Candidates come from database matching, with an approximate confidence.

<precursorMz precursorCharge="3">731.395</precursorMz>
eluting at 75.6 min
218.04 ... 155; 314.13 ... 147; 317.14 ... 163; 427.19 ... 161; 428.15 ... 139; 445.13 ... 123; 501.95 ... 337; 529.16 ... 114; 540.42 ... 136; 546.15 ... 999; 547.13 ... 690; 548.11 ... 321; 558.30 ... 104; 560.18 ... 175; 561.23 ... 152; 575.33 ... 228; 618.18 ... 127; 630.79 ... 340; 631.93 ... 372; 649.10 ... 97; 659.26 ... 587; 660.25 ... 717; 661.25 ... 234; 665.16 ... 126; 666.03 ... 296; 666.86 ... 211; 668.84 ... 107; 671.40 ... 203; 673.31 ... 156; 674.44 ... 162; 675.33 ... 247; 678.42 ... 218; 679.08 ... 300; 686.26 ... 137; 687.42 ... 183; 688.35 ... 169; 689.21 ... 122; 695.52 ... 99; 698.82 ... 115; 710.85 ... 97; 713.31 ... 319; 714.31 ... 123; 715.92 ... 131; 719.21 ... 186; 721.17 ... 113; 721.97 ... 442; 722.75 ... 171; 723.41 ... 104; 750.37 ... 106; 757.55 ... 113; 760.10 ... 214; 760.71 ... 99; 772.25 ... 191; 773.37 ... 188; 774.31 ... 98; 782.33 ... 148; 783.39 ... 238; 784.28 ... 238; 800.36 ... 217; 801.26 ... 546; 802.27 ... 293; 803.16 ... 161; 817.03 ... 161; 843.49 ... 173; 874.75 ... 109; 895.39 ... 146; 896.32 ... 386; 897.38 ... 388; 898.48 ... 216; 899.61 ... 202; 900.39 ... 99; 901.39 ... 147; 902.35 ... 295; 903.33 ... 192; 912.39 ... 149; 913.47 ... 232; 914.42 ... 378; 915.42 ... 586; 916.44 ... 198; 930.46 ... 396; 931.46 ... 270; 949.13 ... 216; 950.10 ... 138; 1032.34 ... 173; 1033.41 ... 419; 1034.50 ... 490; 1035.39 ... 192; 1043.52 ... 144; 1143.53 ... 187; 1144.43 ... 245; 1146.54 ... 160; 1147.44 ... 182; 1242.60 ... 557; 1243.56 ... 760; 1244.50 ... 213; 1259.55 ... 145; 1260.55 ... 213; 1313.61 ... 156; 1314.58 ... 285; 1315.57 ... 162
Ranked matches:
  TGHVEIVEHFLSLGLDINAK - 99%
Modifications: none | Calculated monoisotopic mass: 2191.1637 Da | Explained intensity: 18% | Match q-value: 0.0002 | Measured neutral mass: 2191.163 Da | Order not shown by the fragments: T1-H3, V4-H9, L13-G14, I17-N18, A19-K20
Ion assignments: y(2)+ +AK = 218.04; y(4)+ +IN = 445.13; y(5)+ +D = 560.18; y(6)+ +L = 673.31; y(8)+ +LG = 843.49; y(9)+ +S = 930.46; y(10)+ +L = 1043.52; y(17)++ = 949.13; b(9)++ = 501.95; b(10)++ +F = 575.33; b(11)++ +L = 631.93; b(12)++ +S = 675.33; b(14)++ +LG = 760.71; b(15)++ +L = 817.03; b(16)++ +D = 874.75; b(18)+++ +IN = 659.26; y(9)-NH3+ = 913.47; y(9)+ 13C = 931.46

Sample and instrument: enzyme=trypsin. Fragmentation method: CID. Low-resolution MS/MS; allow 0.5 m/z on fragment masses.